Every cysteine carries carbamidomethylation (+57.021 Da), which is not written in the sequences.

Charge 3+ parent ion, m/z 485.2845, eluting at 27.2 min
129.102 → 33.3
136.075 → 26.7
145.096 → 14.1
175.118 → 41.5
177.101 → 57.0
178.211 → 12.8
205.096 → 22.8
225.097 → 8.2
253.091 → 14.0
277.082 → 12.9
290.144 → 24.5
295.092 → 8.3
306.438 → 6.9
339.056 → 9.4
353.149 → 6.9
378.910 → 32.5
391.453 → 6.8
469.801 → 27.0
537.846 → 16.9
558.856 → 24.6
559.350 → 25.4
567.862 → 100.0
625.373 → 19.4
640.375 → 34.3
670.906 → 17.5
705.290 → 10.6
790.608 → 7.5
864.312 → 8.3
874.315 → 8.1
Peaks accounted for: y1+ at 175.118, a2+ at 177.101, b2+ at 205.096, y10+++ at 378.910, y8++ at 469.801, y10-NH3++ at 559.350, y10++ at 567.862, y11++ at 625.373
Proposed peptide: GFDPVLGARPLRR (confidence 90%)
Mods: none
Molecular formula: C65H108N22O16
Backbone bonds with an ion: 4 of 12
Source protein: ATP-dependent Clp protease ATP-binding subunit ClpC1 (clpC1, A0R574)
Protein positions: 763-775
Organism: Mycolicibacterium smegmatis
Precursor neutral mass: 1452.832 Da
Residues whose order the peaks leave open: G1-F2, P4-V5, L6-R12

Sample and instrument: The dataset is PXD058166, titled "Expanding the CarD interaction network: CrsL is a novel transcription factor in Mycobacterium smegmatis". The sample comes from Mycolicibacterium smegmatis. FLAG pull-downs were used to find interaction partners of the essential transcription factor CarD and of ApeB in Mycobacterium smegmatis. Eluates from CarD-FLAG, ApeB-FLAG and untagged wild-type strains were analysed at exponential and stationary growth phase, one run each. Recorded for this sample: material: cells; genotype: CarD-FLAG; treatment: anhydrotetracycline induction; dose: 1 ng/mL anhydrotetracycline; time: stationary phase (24 h); medium: Middlebrook 7H9 with 0.2% glycerol and 0.05% Tween 80; extract: anti-FLAG immunoprecipitation eluate. The protein sample was treated with trypsin for digestion. How were the spectra acquired? On Orbitrap Fusion Lumos, using HCD.